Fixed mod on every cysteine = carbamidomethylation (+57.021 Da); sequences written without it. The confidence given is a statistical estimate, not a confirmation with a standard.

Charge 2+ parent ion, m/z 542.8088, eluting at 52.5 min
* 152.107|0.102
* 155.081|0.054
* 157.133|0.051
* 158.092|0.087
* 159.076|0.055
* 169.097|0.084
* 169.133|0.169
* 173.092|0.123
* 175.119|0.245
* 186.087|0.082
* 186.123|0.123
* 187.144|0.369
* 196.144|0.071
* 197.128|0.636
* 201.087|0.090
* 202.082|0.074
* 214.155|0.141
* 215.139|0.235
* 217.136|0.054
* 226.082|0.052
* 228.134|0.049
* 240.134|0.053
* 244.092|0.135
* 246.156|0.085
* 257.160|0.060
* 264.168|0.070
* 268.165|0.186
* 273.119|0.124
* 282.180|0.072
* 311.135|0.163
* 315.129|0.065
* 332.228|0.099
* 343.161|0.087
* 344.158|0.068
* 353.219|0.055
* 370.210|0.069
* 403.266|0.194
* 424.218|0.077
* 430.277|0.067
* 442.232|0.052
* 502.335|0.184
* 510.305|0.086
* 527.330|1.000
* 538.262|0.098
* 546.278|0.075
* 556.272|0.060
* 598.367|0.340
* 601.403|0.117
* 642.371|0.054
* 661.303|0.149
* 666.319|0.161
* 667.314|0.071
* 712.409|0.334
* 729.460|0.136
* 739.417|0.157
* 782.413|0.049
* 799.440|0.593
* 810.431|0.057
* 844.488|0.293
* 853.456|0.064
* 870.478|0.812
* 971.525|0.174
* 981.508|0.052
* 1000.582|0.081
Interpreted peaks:
175.119 → y1 +R
246.156 → y2 +A
430.277 → y4 +AL
527.330 → y5 +P
264.168 → y5²⁺
598.367 → y6 +A
712.409 → y7 +N
799.440 → y8 +S
870.478 → y9 +A
971.525 → y10 +T
215.139 → b2 +LT
158.092 → y1-NH3
510.305 → y5-NH3
782.413 → y8-NH3
853.456 → y9-NH3
197.128 → b2-H2O
268.165 → b3-H2O
187.144 → a2
155.081 → int(TA-H2O)
159.076 → int(AS)
169.097 → int(AP)
173.092 → int(TA)
186.087 → int(NA)
202.082 → int(SN)
240.134 → int(APA)
273.119 → int(ASN)
282.180 → int(PAL)
344.158 → int(ASNA)
353.219 → int(APAL)
Ranked matches: {"LTASNAPALAR": "99%"}
Modified residues: none; Molecular formula: C46H81N15O15; Error: -0.6 ppm; Intensity explained: 63%; Cleavages seen: 9 of 10; Source protein: DNA-binding protein, putative (SPO1090, Q5LUG4); Position in protein: 99-109; Organism: Ruegeria pomeroyi; Neutral mass: 1083.603 Da; Order taken from the database: A8-L9

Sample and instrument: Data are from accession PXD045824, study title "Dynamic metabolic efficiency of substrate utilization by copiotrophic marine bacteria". The study covers Alteromonas macleodii and Ruegeria pomeroyi DSS-3. Recorded for this sample: strain: DSS-3; material: cells; medium: acetate. Digestion of the proteins employed trypsin. These spectra were measured on Orbitrap Fusion.